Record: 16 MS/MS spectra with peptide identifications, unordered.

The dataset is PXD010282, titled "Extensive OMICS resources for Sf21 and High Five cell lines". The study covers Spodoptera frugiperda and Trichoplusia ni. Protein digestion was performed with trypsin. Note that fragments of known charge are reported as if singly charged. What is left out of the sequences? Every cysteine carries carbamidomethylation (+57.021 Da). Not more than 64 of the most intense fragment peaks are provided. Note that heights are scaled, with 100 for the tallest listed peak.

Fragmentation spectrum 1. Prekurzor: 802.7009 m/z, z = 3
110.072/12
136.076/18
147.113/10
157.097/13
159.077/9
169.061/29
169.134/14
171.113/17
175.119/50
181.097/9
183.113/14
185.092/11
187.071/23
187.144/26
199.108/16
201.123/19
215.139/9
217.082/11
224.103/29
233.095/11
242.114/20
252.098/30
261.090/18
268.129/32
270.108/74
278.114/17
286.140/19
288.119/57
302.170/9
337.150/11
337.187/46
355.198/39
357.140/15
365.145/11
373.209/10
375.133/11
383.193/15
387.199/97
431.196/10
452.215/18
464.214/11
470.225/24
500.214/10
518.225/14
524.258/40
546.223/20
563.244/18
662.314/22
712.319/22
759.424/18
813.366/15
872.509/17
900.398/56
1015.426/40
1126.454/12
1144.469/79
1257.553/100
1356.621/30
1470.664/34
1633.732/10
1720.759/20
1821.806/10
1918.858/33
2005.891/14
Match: EGTISPTSYNVIEDSTGMHPDR, firm
Residues whose order the peaks leave open: E1-G2, G17-M18, P20-D21
Identified fragments:
* 110.072 = immonium H
* 136.076 = immonium Y
* 157.097 = SP-CO internal
* 159.077 = a2
* 169.061 = b2-H2O
* 171.113 = PT-CO internal
* 175.119 = y1
* 181.097 = PT-H2O internal
* 183.113 = IS-H2O internal
* 185.092 = SP internal
* 187.071 = b2
* 187.144 = TI-CO internal
* 199.108 = PT internal
* 201.123 = IS internal
* 215.139 = TI internal
* 268.129 = SPT-H2O internal
* 270.108 = b3-H2O
* 278.114 = YN internal
* 286.140 = SPT internal
* 288.119 = b3
* 302.170 = TIS internal
* 365.145 = SYN internal
* 383.193 = b4-H2O
* 387.199 = y3
* 464.214 = SYNV internal
* 470.225 = b5-H2O
* 524.258 = y4
* 563.244 = PTSYN internal
* 662.314 = PTSYNV internal
* 712.319 = y6
* 813.366 = y7
* 900.398 = y8
* 1015.426 = y9
* 1126.454 = y10-H2O
* 1144.469 = y10
* 1257.553 = y11
* 1356.621 = y12
* 1470.664 = y13
* 1633.732 = y14
* 1720.759 = y15
* 1821.806 = y16
* 1918.858 = y17
* 2005.891 = y18

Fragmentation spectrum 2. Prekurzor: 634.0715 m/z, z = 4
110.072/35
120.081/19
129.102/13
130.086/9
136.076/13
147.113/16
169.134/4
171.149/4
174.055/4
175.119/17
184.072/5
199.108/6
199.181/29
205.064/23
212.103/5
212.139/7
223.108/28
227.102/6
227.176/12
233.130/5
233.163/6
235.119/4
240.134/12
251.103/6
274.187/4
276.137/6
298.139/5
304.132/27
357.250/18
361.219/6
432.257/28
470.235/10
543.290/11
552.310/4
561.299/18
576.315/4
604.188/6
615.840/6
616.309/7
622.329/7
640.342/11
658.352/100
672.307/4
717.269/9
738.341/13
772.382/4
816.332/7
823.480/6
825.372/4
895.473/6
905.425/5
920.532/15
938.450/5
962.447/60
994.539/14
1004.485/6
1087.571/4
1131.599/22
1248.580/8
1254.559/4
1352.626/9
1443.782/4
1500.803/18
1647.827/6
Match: IIETHGLMVHVVNGM(+15.99)NNPEASVR, firm
Residues whose order the peaks leave open: E3-M8, V12-N13
Identified fragments:
* 110.072 = immonium H
* 175.119 = y1
* 199.108 = PE-CO internal
* 199.181 = a2
* 205.064 = GM(+15.99) internal
* 212.103 = NP internal
* 227.102 = PE internal
* 227.176 = b2
* 274.187 = y2
* 298.139 = PEA internal
* 361.219 = y3
* 432.257 = y4
* 543.290 = y5-H2O
* 561.299 = y5
* 576.315 = b5-H2O
* 615.840 = b11²⁺
* 640.342 = y6-H2O
* 658.352 = y6
* 895.473 = b8
* 994.539 = b9
* 1131.599 = b10
* 1443.782 = b13
* 1500.803 = b14
* 1647.827 = b15

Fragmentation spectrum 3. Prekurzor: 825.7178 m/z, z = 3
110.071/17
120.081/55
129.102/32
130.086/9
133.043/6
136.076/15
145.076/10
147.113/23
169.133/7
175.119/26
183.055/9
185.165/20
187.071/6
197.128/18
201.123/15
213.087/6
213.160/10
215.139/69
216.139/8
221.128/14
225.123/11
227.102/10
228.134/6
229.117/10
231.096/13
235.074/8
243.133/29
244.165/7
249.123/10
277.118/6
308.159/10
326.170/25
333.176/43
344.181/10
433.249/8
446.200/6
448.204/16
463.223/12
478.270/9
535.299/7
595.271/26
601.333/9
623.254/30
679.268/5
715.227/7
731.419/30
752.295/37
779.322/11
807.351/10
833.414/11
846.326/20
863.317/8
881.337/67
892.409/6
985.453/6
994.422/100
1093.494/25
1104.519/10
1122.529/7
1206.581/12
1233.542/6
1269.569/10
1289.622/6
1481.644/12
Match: ELTFGTSKEEM(+15.99)LVIEECSNSR, firm
Residues whose order the peaks leave open: E1-L2, F4-E10, S18-S20
Identified fragments:
* 120.081 = immonium F
* 133.043 = immonium C(cam)
* 175.119 = y1
* 185.165 = LV-CO internal
* 213.160 = LV internal
* 215.139 = a2
* 221.128 = TF-CO internal
* 225.123 = b2-H2O
* 243.133 = b2
* 249.123 = TF internal
* 326.170 = b3-H2O
* 344.181 = b3
* 446.200 = y4-NH3
* 463.223 = y4
* 595.271 = y10-NH3²⁺
* 623.254 = y5
* 752.295 = y6
* 863.317 = y7-H2O
* 881.337 = y7
* 994.422 = y8
* 1093.494 = y9
* 1104.519 = b10-H2O
* 1122.529 = b10
* 1206.581 = y10
* 1269.569 = b11

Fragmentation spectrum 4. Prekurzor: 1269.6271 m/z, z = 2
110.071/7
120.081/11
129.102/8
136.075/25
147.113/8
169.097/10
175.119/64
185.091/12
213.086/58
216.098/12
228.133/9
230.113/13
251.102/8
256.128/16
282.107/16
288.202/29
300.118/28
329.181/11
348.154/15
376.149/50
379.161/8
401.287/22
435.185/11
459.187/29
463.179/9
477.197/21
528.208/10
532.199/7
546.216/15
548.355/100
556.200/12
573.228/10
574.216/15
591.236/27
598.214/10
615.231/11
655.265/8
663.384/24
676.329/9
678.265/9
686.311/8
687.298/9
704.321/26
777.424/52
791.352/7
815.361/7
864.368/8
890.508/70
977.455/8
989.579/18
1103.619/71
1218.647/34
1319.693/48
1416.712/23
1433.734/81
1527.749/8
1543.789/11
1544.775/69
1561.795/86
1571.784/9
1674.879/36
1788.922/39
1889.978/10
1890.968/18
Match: VSSPDYTNIQNTDNVLNDFLLR, firm
Residues whose order the peaks leave open: V1-Y6
Identified fragments:
* 120.081 = immonium F
* 136.075 = immonium Y
* 169.097 = b2-H2O
* 175.119 = y1
* 185.091 = SP internal
* 213.086 = PD internal
* 216.098 = TN internal
* 228.133 = NI internal
* 256.128 = b3-H2O
* 282.107 = SPD-H2O internal
* 288.202 = y2
* 300.118 = SPD internal
* 329.181 = TNI internal
* 376.149 = PDY internal
* 379.161 = YTN internal
* 401.287 = y3
* 463.179 = SPDY internal
* 477.197 = PDYT internal
* 548.355 = y4
* 591.236 = PDYTN internal
* 663.384 = y5
* 704.321 = PDYTNI internal
* 777.424 = y6
* 864.368 = b8
* 890.508 = y7
* 977.455 = b9
* 989.579 = y8
* 1103.619 = y9
* 1218.647 = y10
* 1319.693 = y11
* 1416.712 = y12-NH3
* 1433.734 = y12
* 1543.789 = y13-H2O
* 1544.775 = y13-NH3
* 1561.795 = y13
* 1674.879 = y14
* 1788.922 = y15
* 1889.978 = y16
* 1890.968 = y16 isotope

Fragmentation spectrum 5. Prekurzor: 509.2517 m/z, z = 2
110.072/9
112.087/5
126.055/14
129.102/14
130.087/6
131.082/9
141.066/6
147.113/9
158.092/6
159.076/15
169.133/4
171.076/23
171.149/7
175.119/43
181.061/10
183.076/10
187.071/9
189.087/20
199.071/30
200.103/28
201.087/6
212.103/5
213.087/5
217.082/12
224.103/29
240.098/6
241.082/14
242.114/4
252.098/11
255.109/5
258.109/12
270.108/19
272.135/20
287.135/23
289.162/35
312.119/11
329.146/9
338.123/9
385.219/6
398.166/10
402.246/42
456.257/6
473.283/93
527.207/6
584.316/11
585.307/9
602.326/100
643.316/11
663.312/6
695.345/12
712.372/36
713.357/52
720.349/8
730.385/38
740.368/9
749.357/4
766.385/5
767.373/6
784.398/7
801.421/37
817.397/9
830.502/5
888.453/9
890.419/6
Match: ESAQEALNR, firm
Residues whose order the peaks leave open: none
Identified fragments:
* 112.087 = immonium R-NH3
* 131.082 = SA-CO internal
* 141.066 = SA-H2O internal
* 158.092 = y1-NH3
* 159.076 = SA internal
* 175.119 = y1
* 183.076 = EA-H2O internal
* 189.087 = a2
* 199.071 = b2-H2O
* 200.103 = AQ internal
* 201.087 = EA internal
* 217.082 = b2
* 240.098 = QE-H2O internal
* 258.109 = QE internal
* 270.108 = b3-H2O
* 272.135 = y2-NH3
* 287.135 = SAQ internal
* 289.162 = y2
* 329.146 = AQE internal
* 385.219 = y3-NH3
* 398.166 = b4-H2O
* 402.246 = y3
* 456.257 = y4-NH3
* 473.283 = y4
* 527.207 = b5-H2O
* 584.316 = y5-H2O
* 602.326 = y5
* 712.372 = y6-H2O
* 713.357 = y6-NH3
* 730.385 = y6
* 784.398 = y7-NH3
* 801.421 = y7
* 888.453 = y8

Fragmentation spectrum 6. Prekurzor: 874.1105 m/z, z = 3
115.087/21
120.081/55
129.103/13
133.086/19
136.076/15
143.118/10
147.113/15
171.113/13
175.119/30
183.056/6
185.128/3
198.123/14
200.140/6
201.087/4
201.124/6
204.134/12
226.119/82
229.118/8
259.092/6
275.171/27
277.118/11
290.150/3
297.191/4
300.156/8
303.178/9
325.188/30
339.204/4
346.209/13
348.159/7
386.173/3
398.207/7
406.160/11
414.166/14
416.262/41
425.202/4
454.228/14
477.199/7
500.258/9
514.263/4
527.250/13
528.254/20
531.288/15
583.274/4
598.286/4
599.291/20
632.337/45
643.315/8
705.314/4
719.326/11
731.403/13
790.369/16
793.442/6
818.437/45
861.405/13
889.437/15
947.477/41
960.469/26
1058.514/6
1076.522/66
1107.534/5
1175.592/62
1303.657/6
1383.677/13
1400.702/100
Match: VAEFEELAAFLPQVEESVTDLQR, firm
Residues whose order the peaks leave open: V1-A2, F4-E6, L7-A8
Identified fragments:
* 120.081 = immonium F
* 143.118 = a2
* 171.113 = b2
* 175.119 = y1
* 185.128 = LA internal
* 198.123 = PQ-CO internal
* 201.087 = AE internal
* 201.124 = VT internal
* 226.119 = PQ internal
* 229.118 = VE internal
* 259.092 = EE internal
* 277.118 = EF internal
* 290.150 = AAF internal
* 300.156 = b3
* 303.178 = y2
* 325.188 = PQV internal
* 339.204 = LPQ internal
* 348.159 = AEF internal
* 406.160 = EFE internal
* 416.262 = y3
* 454.228 = PQVE internal
* 477.199 = AEFE internal
* 514.263 = y4-NH3
* 531.288 = y4
* 583.274 = PQVEE internal
* 632.337 = y5
* 705.314 = b6
* 731.403 = y6
* 818.437 = y7
* 889.437 = b8
* 947.477 = y8
* 960.469 = b9
* 1058.514 = y9-H2O
* 1076.522 = y9
* 1107.534 = b10
* 1175.592 = y10
* 1303.657 = y11
* 1383.677 = y12-NH3
* 1400.702 = y12

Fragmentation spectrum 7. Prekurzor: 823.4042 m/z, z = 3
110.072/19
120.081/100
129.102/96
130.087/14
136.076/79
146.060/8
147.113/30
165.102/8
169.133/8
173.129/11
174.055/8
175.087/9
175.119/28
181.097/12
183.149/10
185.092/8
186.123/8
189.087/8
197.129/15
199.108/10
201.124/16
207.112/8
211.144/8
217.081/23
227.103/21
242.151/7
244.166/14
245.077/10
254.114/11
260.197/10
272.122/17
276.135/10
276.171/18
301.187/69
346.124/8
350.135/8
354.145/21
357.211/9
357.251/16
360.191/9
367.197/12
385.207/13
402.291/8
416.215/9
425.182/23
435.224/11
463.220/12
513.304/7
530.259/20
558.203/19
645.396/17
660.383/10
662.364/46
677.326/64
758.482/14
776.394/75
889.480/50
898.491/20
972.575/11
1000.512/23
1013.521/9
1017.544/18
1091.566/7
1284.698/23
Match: FKPSSLPESEDSFQIVFNDGPK, firm
Residues whose order the peaks leave open: F1-K2, P3-F13
Identified fragments:
* 120.081 = immonium F
* 129.102 = y1-H2O
* 130.087 = y1-NH3
* 147.113 = y1
* 244.166 = y2
* 276.171 = b2
* 301.187 = y3
* 346.124 = ESE internal
* 350.135 = DSF internal
* 385.207 = PSSL internal
* 416.215 = y4
* 435.224 = b8-NH3²⁺
* 530.259 = y5
* 558.203 = PESED internal
* 677.326 = y6
* 776.394 = y7
* 889.480 = y8
* 1000.512 = y9-NH3
* 1017.544 = y9

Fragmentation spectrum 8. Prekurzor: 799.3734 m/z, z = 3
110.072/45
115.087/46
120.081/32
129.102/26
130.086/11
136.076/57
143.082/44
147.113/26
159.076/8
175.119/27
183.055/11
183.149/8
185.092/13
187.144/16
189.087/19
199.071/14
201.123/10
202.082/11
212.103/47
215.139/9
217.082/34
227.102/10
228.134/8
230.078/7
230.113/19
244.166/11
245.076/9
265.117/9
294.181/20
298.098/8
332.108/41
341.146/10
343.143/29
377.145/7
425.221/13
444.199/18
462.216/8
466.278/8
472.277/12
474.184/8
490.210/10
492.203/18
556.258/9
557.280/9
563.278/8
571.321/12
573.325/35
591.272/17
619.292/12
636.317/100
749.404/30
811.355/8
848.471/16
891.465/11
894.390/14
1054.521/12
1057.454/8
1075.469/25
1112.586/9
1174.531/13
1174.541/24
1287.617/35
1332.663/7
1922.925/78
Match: AASEDPPCHVGYTYVLPNMFK, firm
Residues whose order the peaks leave open: E4-D5, P6-V10, G11-Y12, T13-Y14, P17-N18
Identified fragments:
* 110.072 = immonium H
* 115.087 = a2
* 120.081 = immonium F
* 129.102 = y1-H2O
* 130.086 = y1-NH3
* 136.076 = immonium Y
* 143.082 = b2
* 147.113 = y1
* 159.076 = AS internal
* 189.087 = SE-CO internal
* 199.071 = SE-H2O internal
* 212.103 = b3-H2O
* 217.082 = SE internal
* 230.113 = b3
* 245.076 = ED internal
* 265.117 = YT internal
* 294.181 = y2
* 298.098 = CH internal
* 332.108 = SED internal
* 341.146 = b4-H2O
* 343.143 = PNM internal
* 425.221 = y3
* 474.184 = b5
* 490.210 = PNMF internal
* 492.203 = PPCH internal
* 591.272 = PPCHV internal
* 619.292 = y5-NH3
* 636.317 = y5
* 749.404 = y6
* 848.471 = y7
* 1112.586 = y9
* 1332.663 = y11
* 1922.925 = y16

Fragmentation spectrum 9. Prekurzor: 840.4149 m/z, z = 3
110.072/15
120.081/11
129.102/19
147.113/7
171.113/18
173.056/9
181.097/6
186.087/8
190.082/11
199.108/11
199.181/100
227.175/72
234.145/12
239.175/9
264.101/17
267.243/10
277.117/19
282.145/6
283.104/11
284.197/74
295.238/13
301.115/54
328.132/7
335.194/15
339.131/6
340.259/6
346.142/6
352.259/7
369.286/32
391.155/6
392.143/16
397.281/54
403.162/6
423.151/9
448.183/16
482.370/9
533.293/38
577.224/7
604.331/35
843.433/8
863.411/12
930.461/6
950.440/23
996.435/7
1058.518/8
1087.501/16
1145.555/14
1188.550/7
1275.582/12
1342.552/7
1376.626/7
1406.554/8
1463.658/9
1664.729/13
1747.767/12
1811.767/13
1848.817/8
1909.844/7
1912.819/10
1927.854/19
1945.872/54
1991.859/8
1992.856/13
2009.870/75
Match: IILGLPTM(+15.99)SNSTSTHSGSDAPTTSK, firm
Residues whose order the peaks leave open: S9-N10, G17-D19, P21-T22
Identified fragments:
* 110.072 = immonium H
* 129.102 = y1-H2O
* 147.113 = y1
* 171.113 = LG internal
* 181.097 = PT-H2O internal
* 199.108 = PT internal
* 199.181 = a2
* 227.175 = b2
* 234.145 = y2
* 284.197 = ILG internal
* 328.132 = PTM(+15.99)-H2O internal
* 335.194 = y3
* 340.259 = b3
* 346.142 = PTM(+15.99) internal
* 369.286 = a4
* 397.281 = b4
* 533.293 = y5
* 604.331 = y6
* 863.411 = y9
* 950.440 = y10
* 996.435 = y20-H2O²⁺
* 1087.501 = y11
* 1188.550 = y12
* 1275.582 = y13
* 1376.626 = y14
* 1463.658 = y15
* 1664.729 = y17
* 1747.767 = y18-CH4SO
* 1811.767 = y18
* 1848.817 = y19-CH4SO
* 1912.819 = y19
* 1945.872 = y20-CH4SO
* 1991.859 = y20-H2O
* 1992.856 = y20-NH3
* 2009.870 = y20

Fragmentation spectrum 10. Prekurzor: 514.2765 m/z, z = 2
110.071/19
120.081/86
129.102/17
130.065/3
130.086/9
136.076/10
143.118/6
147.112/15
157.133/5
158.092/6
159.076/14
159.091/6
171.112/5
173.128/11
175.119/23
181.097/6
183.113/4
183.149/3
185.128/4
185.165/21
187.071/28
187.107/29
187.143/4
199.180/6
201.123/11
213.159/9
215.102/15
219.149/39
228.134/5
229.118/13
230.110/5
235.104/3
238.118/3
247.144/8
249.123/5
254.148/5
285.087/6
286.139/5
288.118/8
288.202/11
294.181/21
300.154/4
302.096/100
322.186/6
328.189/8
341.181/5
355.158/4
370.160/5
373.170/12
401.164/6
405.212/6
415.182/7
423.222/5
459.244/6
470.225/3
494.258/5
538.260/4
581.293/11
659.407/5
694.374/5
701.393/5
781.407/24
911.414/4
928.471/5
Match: VFSLSAEFK, firm
Residues whose order the peaks leave open: none
Identified fragments:
* 120.081 = immonium F
* 129.102 = y1-H2O
* 130.086 = y1-NH3
* 147.112 = y1
* 219.149 = a2
* 247.144 = b2
* 288.118 = SAE internal
* 294.181 = y2
* 405.212 = y3-H2O
* 423.222 = y3
* 494.258 = y4
* 581.293 = y5
* 694.374 = y6
* 781.407 = y7
* 928.471 = y8

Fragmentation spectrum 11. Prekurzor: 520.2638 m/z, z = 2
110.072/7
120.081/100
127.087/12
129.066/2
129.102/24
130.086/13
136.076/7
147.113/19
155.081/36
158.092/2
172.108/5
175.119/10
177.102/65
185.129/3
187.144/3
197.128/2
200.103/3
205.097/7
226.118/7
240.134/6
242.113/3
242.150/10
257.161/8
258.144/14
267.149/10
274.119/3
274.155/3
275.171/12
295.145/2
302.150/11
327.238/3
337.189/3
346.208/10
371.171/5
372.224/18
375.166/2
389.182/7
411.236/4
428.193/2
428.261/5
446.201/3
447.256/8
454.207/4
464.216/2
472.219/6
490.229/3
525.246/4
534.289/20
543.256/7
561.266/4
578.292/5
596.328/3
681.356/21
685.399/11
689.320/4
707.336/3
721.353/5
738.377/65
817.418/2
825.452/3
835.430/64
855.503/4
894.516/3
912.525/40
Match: GFPGFSTAQK, firm
Residues whose order the peaks leave open: G1-F2
Identified fragments:
* 120.081 = immonium F
* 127.087 = PG-CO internal
* 129.102 = y1-H2O
* 130.086 = y1-NH3
* 147.113 = y1
* 155.081 = PG internal
* 172.108 = AQ-CO internal
* 177.102 = a2
* 200.103 = AQ internal
* 205.097 = b2
* 257.161 = y2-H2O
* 258.144 = y2-NH3
* 274.155 = a3
* 275.171 = y2
* 302.150 = b3
* 346.208 = y3
* 389.182 = PGFS internal
* 447.256 = y4
* 490.229 = PGFST internal
* 534.289 = y5
* 561.266 = PGFSTA internal
* 681.356 = y6
* 721.353 = y7-NH3
* 738.377 = y7
* 817.418 = y8-H2O
* 835.430 = y8

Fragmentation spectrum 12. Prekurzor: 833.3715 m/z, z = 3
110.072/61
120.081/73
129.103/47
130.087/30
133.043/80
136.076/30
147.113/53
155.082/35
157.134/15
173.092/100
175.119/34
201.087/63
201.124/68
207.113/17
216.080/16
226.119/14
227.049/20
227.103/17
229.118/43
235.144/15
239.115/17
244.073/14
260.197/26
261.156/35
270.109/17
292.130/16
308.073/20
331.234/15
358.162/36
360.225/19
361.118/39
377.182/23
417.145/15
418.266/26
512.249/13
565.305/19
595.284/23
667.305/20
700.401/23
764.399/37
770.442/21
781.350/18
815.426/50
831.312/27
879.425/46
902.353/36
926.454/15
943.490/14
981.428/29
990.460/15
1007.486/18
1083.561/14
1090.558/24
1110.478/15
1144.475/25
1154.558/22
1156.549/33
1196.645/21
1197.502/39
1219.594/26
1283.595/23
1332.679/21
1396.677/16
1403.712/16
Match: AECM(+15.99)GIDTHALEFQDAQM(+15.99)SALK, firm
Residues whose order the peaks leave open: A1-E2, M4-A10, A16-Q17
Identified fragments:
* 110.072 = immonium H
* 120.081 = immonium F
* 129.103 = y1-H2O
* 130.087 = y1-NH3
* 133.043 = immonium C(cam)
* 147.113 = y1
* 173.092 = a2
* 201.087 = b2
* 201.124 = y4-NH3²⁺
* 229.118 = ID internal
* 239.115 = TH internal
* 260.197 = y2
* 308.073 = CM(+15.99) internal
* 331.234 = y3
* 361.118 = b3
* 418.266 = y4
* 565.305 = y5
* 700.401 = y7-CH4SO
* 764.399 = y7
* 815.426 = y8-CH4SO
* 879.425 = y8
* 943.490 = y9-CH4SO
* 990.460 = y9-NH3
* 1007.486 = y9
* 1090.558 = y10-CH4SO
* 1154.558 = y10
* 1197.502 = b11-H2O
* 1219.594 = y11-CH4SO
* 1283.595 = y11
* 1332.679 = y12-CH4SO
* 1396.677 = y12
* 1403.712 = y13-CH4SO

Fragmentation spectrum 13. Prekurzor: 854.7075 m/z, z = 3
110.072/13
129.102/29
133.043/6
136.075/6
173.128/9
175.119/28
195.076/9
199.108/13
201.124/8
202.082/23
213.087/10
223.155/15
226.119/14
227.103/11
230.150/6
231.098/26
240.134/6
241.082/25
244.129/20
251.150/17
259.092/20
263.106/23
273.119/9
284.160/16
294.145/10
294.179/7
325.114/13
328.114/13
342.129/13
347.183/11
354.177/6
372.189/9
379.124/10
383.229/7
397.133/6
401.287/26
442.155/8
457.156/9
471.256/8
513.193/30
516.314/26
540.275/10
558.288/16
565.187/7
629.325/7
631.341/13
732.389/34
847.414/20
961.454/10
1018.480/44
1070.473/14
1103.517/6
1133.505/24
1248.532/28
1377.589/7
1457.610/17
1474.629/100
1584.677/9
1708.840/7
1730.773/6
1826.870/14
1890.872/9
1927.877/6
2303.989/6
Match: EESNASVDKQPEDDGNDTDDLLR, firm
Residues whose order the peaks leave open: S3-D8, K9-Q10, P11-E12
Identified fragments:
* 175.119 = y1
* 199.108 = PE-CO internal
* 202.082 = SN internal
* 226.119 = QP internal
* 227.103 = PE internal
* 231.098 = a2
* 241.082 = b2-H2O
* 244.129 = DK internal
* 259.092 = b2
* 273.119 = SNA internal
* 328.114 = b3-H2O
* 342.129 = PED internal
* 372.189 = DKQ internal
* 401.287 = y3
* 442.155 = b4-H2O
* 457.156 = PEDD internal
* 471.256 = VDKQ internal
* 513.193 = b5-H2O
* 516.314 = y4
* 631.341 = y5
* 732.389 = y6
* 847.414 = y7
* 961.454 = y8
* 1018.480 = y9
* 1070.473 = b10-H2O
* 1133.505 = y10
* 1248.532 = y11
* 1457.610 = y13-NH3
* 1474.629 = y13
* 1584.677 = y14-H2O
* 1730.773 = y15

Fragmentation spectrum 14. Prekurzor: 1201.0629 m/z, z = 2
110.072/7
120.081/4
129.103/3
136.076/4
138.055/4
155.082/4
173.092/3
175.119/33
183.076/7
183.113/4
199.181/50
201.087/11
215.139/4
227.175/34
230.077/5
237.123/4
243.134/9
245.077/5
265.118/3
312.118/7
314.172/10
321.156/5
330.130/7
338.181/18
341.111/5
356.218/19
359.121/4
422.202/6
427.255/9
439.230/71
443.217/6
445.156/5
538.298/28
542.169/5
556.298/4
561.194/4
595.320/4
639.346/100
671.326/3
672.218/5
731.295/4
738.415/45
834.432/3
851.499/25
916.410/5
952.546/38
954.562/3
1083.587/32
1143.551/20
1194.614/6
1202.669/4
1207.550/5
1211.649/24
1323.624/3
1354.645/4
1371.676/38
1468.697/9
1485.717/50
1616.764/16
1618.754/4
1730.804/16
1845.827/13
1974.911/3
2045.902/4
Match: LIEAEDNMNCQMTLVTVTYR, firm
Residues whose order the peaks leave open: none
Identified fragments:
* 136.076 = immonium Y
* 173.092 = EA-CO internal
* 175.119 = y1
* 183.076 = EA-H2O internal
* 199.181 = a2
* 201.087 = EA internal
* 215.139 = TL internal
* 227.175 = b2
* 230.077 = DN internal
* 237.123 = TY-CO internal
* 243.134 = IE internal
* 245.077 = ED internal
* 265.118 = TY internal
* 312.118 = EAE-H2O internal
* 314.172 = IEA internal
* 321.156 = y2-NH3
* 330.130 = EAE internal
* 338.181 = y2
* 341.111 = EDN-H2O internal
* 356.218 = b3
* 359.121 = EDN internal
* 422.202 = y3-NH3
* 427.255 = b4
* 439.230 = y3
* 443.217 = IEAE internal
* 445.156 = EAED internal
* 538.298 = y4
* 556.298 = b5
* 639.346 = y5
* 671.326 = b6
* 738.415 = y6
* 851.499 = y7
* 916.410 = b8
* 952.546 = y8
* 1083.587 = y9
* 1194.614 = y10-NH3
* 1211.649 = y10
* 1354.645 = y11-NH3
* 1371.676 = y11
* 1468.697 = y12-NH3
* 1485.717 = y12
* 1616.764 = y13
* 1730.804 = y14
* 1845.827 = y15
* 2045.902 = y17

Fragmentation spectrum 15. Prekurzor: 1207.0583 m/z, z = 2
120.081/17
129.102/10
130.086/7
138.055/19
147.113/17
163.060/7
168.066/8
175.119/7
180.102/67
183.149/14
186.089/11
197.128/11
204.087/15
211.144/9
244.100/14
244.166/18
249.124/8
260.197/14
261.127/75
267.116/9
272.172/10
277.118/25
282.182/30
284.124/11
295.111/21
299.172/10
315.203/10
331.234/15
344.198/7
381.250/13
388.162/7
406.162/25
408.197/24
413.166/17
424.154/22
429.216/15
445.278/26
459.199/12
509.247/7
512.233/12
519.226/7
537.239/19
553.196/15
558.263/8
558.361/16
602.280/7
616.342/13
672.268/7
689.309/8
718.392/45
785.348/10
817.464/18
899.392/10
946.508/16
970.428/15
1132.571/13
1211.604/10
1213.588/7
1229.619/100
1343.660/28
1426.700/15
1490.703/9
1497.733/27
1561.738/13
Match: LM(+15.99)FEESVAM(+15.99)NPGEEVCLNALK, firm
Residues whose order the peaks leave open: L1-M2, E5-V7, G12-E13
Identified fragments:
* 120.081 = immonium F
* 129.102 = y1-H2O
* 130.086 = y1-NH3
* 147.113 = y1
* 186.089 = NA internal
* 197.128 = b2-CH4SO
* 249.124 = FE-CO internal
* 260.197 = y2
* 261.127 = b2
* 267.116 = M(+15.99)F-CO internal
* 277.118 = FE internal
* 284.124 = PGE internal
* 295.111 = M(+15.99)F internal
* 299.172 = LNA internal
* 331.234 = y3
* 344.198 = b3-CH4SO
* 406.162 = FEE internal
* 408.197 = b3
* 413.166 = PGEE internal
* 424.154 = M(+15.99)FE internal
* 445.278 = y4
* 459.199 = CLNA internal
* 509.247 = a4
* 512.233 = PGEEV internal
* 519.226 = b4-H2O
* 537.239 = b4
* 553.196 = M(+15.99)FEE internal
* 558.361 = y5
* 602.280 = b5-CH4SO
* 672.268 = PGEEVC internal
* 718.392 = y6
* 817.464 = y7
* 946.508 = y8
* 1132.571 = y10
* 1211.604 = y11-H2O
* 1229.619 = y11
* 1343.660 = y12
* 1426.700 = y13-CH4SO
* 1490.703 = y13
* 1497.733 = y14-CH4SO
* 1561.738 = y14

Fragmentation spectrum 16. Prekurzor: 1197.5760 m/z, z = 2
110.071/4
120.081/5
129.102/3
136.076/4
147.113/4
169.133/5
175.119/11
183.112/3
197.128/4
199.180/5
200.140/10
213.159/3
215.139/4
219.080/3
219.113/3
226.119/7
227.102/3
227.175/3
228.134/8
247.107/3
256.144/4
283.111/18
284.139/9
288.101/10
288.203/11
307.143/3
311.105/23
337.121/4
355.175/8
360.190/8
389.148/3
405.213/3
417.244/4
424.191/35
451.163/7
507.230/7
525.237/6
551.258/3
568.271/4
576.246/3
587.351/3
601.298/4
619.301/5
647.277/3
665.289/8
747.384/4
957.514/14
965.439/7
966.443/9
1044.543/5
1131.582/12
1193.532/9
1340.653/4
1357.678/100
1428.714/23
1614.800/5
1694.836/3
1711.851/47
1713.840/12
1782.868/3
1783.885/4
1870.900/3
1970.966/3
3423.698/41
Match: M(+15.99)YLTSAPWAPESSPLCAVELR, firm
Residues whose order the peaks leave open: M1-Y2, P10-E11, P14-L15, A17-V18
Identified fragments:
* 136.076 = immonium Y
* 175.119 = y1
* 197.128 = LT-H2O internal
* 215.139 = LT internal
* 227.102 = PE internal
* 247.107 = b2-CH4SO
* 256.144 = PW-CO internal
* 283.111 = a2
* 284.139 = PW internal
* 288.203 = y2
* 311.105 = b2
* 355.175 = APW internal
* 360.190 = b3-CH4SO
* 417.244 = y3
* 424.191 = b3
* 507.230 = b4-H2O
* 525.237 = b4
* 587.351 = y5
* 665.289 = b6-H2O
* 747.384 = y6
* 957.514 = y8
* 966.443 = b8
* 1044.543 = y9
* 1131.582 = y10
* 1340.653 = y12-NH3
* 1357.678 = y12
* 1428.714 = y13
* 1614.800 = y14
* 1694.836 = y15-NH3
* 1711.851 = y15
* 1782.868 = y16
* 1783.885 = y16 isotope
* 1970.966 = y18